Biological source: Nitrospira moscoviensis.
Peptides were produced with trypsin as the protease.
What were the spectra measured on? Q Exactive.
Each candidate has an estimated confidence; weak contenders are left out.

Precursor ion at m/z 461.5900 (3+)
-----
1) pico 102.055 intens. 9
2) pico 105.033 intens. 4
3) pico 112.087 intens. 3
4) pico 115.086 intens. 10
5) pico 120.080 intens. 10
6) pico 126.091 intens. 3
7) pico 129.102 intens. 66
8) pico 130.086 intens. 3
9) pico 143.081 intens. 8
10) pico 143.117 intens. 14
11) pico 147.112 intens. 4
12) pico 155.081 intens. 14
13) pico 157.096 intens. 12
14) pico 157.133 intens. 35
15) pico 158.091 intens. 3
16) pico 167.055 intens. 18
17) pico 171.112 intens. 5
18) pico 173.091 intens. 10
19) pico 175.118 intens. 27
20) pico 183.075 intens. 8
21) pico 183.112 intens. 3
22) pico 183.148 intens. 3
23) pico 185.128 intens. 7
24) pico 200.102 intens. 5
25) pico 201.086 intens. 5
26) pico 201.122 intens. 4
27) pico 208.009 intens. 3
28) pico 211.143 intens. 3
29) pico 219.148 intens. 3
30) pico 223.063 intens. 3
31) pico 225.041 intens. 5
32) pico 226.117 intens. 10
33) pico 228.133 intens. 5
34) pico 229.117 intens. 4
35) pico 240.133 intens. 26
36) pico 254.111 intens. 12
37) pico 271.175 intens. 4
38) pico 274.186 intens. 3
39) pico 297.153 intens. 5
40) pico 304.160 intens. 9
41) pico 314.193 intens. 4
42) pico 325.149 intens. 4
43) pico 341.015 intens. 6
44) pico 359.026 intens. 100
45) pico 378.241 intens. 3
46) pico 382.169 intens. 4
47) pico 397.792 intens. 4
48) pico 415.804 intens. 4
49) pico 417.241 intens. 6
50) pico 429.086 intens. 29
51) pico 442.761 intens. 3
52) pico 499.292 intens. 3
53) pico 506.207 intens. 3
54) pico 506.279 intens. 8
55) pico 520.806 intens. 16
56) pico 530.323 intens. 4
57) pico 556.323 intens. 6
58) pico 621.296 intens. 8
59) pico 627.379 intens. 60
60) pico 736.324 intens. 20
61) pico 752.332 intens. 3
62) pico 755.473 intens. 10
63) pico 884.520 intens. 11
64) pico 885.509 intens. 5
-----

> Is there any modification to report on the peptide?
No.

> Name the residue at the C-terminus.
R, that is, arginine.

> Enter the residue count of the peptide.
Length: 13 residues.

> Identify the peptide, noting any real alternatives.
EAAAGVEKPLLER (confidence 0.99)

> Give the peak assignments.
102.055: a1 | 112.087: immonium R-17 | 158.091: y1-17 | 173.091: a2 | 175.118: y1 | 183.075: b2-18 | 200.102: int AAG | 201.086: b2 | 228.133: int AGV | 254.111: b3-18 | 304.160: y2 | 314.193: y5(2+) | 325.149: b4-18 | 378.241: y6(2+) | 382.169: b5-18 | 417.241: y3 | 442.761: y7(2+) | 520.806: y9(2+) | 530.323: y4 | 556.323: y10(2+) | 627.379: y5 | 755.473: y6 | 884.520: y7

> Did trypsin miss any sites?
There are none.

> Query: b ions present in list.
b2.